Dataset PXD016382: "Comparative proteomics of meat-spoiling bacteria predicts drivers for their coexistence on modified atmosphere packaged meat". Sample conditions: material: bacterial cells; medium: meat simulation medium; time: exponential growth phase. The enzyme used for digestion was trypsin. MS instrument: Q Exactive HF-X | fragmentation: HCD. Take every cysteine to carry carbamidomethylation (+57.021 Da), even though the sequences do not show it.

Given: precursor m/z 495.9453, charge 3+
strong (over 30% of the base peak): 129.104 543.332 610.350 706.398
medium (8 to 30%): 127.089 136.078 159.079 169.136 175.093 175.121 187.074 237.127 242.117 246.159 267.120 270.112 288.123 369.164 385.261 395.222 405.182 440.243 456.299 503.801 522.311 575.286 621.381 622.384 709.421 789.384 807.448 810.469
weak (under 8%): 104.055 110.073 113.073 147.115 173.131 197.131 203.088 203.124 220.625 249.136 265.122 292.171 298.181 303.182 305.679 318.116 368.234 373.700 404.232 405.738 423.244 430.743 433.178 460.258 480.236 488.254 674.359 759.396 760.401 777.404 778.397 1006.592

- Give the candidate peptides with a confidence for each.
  {"YKGMPVTVIGHQR": "very strong, 99%"}

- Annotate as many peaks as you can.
  175.121 -> y1 +R, 303.182 -> y2 +Q, 440.243 -> y3 +H, 220.625 -> y3^2+, 249.136 -> y4^2+ +G, 610.350 -> y5 +I, 305.679 -> y5^2+, 709.421 -> y6 +V, 810.469 -> y7 +T, 405.738 -> y7^2+, 1006.592 -> y9 +PV, 503.801 -> y9^2+, 292.171 -> b2 +YK, 480.236 -> b4 +GM, 777.404 -> b7 +PVT, 759.396 -> b7-H2O, 298.181 -> internal-PVT, 104.055 -> imm M, 110.073 -> imm H, 136.078 -> imm Y

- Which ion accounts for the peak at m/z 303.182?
  The peak at m/z 303.182 comes from y2, that is, the last 2 residues (QR), charge 1+.